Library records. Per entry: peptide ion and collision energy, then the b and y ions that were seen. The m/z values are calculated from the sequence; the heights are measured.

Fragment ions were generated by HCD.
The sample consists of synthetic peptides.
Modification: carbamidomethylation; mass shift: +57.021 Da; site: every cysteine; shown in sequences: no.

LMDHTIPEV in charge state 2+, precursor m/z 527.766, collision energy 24
- 118.086, 0.503 "y1"
- 247.129, 0.051 "y2"
- 344.182, 1.000 "y3"
- 348.190, 0.198 "y6^2+"
- 404.705, 0.126 "b7^2+"
- 469.226, 0.270 "b8^2+"
- 598.265, 0.183 "b5"
- 711.349, 0.994 "b6"
- 808.402, 0.435 "b7"
- 810.399, 0.129 "y7"
- 937.445, 0.593 "b8"

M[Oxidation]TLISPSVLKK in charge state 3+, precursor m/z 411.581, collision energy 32
- 147.113, 0.387 "y1"
- 194.650, 0.053 "y3^2+"
- 244.184, 0.058 "y4^2+"
- 249.090, 0.692 "b2"
- 275.208, 0.598 "y2"
- 287.700, 0.019 "y5^2+"
- 336.226, 0.913 "y6^2+"
- 362.174, 0.579 "b3"
- 379.742, 0.573 "y7^2+"
- 388.292, 0.646 "y3"
- 436.284, 0.131 "y8^2+"
- 475.258, 0.184 "b4"
- 487.360, 0.509 "y4"
- 492.826, 0.045 "y9^2+"
- 543.350, 0.099 "y10^2+"
- 562.291, 0.151 "b5"
- 574.392, 0.856 "y5"
- 671.445, 1.000 "y6"
- 758.477, 0.848 "y7"
- 871.561, 0.195 "y8"

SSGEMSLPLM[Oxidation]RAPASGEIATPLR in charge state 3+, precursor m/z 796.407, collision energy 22
- 385.256, 0.012 "y3"
- 486.303, 0.033 "y4"
- 492.176, 0.039 "b5"
- 556.309, 0.074 "y11^2+"
- 557.341, 0.067 "y5"
- 579.208, 0.034 "b6"
- 603.286, 0.022 "b11^2+"
- 638.805, 0.110 "b12^2+"
- 669.878, 0.043 "y13^2+"
- 670.425, 0.045 "y6"
- 687.331, 0.012 "b13^2+"
- 692.292, 0.178 "b7"
- 722.850, 0.045 "b14^2+"
- 743.396, 0.031 "y14^2+"
- 766.366, 0.028 "b15^2+"
- 799.467, 0.019 "y7"
- 799.938, 0.025 "y15^2+"
- 848.464, 1.000 "y16^2+"
- 856.489, 0.045 "y8"
- 859.398, 0.037 "b17^2+"
- 905.006, 0.094 "y17^2+"
- 915.940, 0.042 "b18^2+"
- 943.521, 0.052 "y9"
- 948.522, 0.103 "y18^2+"
- 951.458, 0.017 "b19^2+"
- 1014.558, 0.015 "y10"
- 1111.611, 0.083 "y11"
- 1276.602, 0.015 "b12"

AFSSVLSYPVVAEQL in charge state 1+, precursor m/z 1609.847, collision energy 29
- 460.240, 0.073 "y4"
- 492.245, 0.081 "b5"
- 559.309, 0.102 "y5"
- 605.329, 0.076 "b6"
- 692.361, 0.057 "b7"
- 755.430, 1.000 "y7"
- 855.425, 0.078 "b8"
- 918.493, 0.249 "y8"

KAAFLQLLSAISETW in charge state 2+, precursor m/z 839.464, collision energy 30
- 205.097, 0.761 "y1"
- 306.145, 1.000 "y2"
- 522.316, 0.085 "b10^2+"
- 531.329, 0.120 "b5"
- 659.388, 0.143 "b6"
- 772.472, 0.254 "b7"
- 885.556, 0.322 "b8"
- 972.588, 0.139 "b9"
- 1043.625, 0.540 "b10"
- 1156.709, 0.419 "b11"